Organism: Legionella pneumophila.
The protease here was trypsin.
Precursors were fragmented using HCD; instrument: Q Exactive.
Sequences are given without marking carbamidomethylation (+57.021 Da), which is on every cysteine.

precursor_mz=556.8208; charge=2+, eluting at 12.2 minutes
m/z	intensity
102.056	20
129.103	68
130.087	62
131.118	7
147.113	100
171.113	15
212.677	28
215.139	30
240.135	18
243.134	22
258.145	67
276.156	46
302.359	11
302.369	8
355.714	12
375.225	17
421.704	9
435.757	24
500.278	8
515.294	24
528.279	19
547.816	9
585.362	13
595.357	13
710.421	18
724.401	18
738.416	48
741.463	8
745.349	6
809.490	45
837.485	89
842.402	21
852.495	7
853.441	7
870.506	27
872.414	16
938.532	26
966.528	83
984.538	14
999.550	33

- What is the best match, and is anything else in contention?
  IEERPIVEK, probability 99%

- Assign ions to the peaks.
  102.056 (imm. E), 129.103 (y1-H2O), 130.087 (y1-NH3), 147.113 (y1), 215.139 (a2), 243.134 (b2), 258.145 (y2-H2O), 276.156 (y2), 375.225 (y3), 435.757 (y7++), 500.278 (y8++), 528.279 (b4), 547.816 (prec-H2O++), 585.362 (y5), 710.421 (a6), 738.416 (b6), 741.463 (y6), 809.490 (a7), 837.485 (b7), 852.495 (y7-H2O), 870.506 (y7), 938.532 (a8), 966.528 (b8), 999.550 (y8)

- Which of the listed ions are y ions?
  y1, y2, y3, y5, y6, y7 and y8.

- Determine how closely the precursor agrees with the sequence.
  A theoretical m/z of 556.8191 puts the error at +3.0 ppm.

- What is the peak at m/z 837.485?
  The ion b7 accounts for m/z 837.485: the first 7 residues (IEERPIV), charge 1+.

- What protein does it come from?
  Dihydrolipoyllysine-residue succinyltransferase component of 2-oxoglutarate dehydrogenase complex (C3928_03330, A0A2S6F615), residues 355 to 363; it is shared, with other genes numbering 2.